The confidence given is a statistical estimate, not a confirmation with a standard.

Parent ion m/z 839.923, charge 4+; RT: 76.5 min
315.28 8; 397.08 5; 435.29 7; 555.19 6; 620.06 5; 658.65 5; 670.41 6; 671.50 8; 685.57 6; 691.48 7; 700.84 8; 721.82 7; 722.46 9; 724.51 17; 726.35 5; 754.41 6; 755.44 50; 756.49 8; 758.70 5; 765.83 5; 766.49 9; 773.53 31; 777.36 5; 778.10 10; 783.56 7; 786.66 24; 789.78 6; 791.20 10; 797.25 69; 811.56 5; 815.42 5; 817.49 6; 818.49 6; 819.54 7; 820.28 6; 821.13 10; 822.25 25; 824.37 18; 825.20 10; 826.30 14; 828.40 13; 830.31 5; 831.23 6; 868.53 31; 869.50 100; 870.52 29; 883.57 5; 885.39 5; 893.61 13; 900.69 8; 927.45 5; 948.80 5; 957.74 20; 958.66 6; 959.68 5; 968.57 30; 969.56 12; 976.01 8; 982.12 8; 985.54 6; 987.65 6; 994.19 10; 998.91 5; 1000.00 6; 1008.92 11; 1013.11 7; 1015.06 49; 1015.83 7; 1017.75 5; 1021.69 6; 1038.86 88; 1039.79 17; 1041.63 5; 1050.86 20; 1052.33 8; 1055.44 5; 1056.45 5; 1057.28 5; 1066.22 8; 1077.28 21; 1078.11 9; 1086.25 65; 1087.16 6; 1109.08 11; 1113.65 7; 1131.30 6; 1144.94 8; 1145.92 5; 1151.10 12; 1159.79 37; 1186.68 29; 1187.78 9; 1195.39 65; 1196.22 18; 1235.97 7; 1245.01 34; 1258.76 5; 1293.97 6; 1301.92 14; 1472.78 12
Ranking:
  ALVM[Oxidation]KPIDTQLDTELDNWAFAVNPDEVAPK, probability 99%
Calculated monoisotopic mass: 3355.6646 Da
Intensity explained: 44%
Cleavages seen: 14 of 29
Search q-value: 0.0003
Explained peaks: 315.28 = y3+, 435.29 = y8++, 671.50 = b12++, 755.44 = y7+, 756.49 = y7+ 13C, 786.66 = b14++, 869.50 = y8+, 870.52 = y8+ 13C, 893.61 = y16++, 900.69 = b16++, 957.74 = b17++, 968.57 = y9+, 969.56 = y9+ 13C, 985.54 = b9+, 1008.92 = y18++, 1050.86 = b18++, 1066.22 = y19++, 1077.28 = b19-H2O++, 1086.25 = b19++, 1113.65 = b10+, 1159.79 = b20++, 1186.68 = y11+, 1187.78 = y11+ 13C, 1195.39 = b21++, 1245.01 = b22++, 1301.92 = b23++

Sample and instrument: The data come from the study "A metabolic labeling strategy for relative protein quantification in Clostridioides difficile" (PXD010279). The sample is from Clostridioides difficile 630. Sample details: strain: 630Δerm; material: cells; extract: cytosolic protein fraction; medium: brain heart infusion (BHI) complex medium; time: late exponential phase; internal standard: 15N-labelled cells grown on 15N-CDCM. Digestion of the proteins employed trypsin. Instrument: LTQ Orbitrap Velos; fragmentation: CID. Fragments were measured at unit resolution, so match them within 0.5 m/z.